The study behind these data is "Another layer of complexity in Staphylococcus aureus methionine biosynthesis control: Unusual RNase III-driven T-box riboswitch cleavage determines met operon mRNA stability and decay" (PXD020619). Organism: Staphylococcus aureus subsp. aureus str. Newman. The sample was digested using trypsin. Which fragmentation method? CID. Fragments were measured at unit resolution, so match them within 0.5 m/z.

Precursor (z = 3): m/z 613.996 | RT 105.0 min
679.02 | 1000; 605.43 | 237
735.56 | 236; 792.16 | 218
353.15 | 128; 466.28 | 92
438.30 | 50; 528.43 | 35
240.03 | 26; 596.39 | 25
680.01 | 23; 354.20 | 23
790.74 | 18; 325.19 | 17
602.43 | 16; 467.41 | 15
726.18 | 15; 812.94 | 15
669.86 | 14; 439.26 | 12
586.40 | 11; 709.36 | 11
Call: EQLIFPEIDYDK(+8)VSK(+8)
Conf.: fairly high, 90%
Elemental formula: C72[13C]12H130N14[15N]4O27; Monoisotopic mass: 1838.9637 Da; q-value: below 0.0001; Taxon: Staphylococcus aureus; Neutral mass: 1838.966 Da
Explained peaks:
605.43,y10^2
679.02,y11^2
735.56,y12^2
792.16,y13^2
528.43,y13^3
596.39,y10-H2O^2
240.03,b2-H2O
353.15,b3-H2O
466.28,b4-H2O
467.41,b4-H2O isotope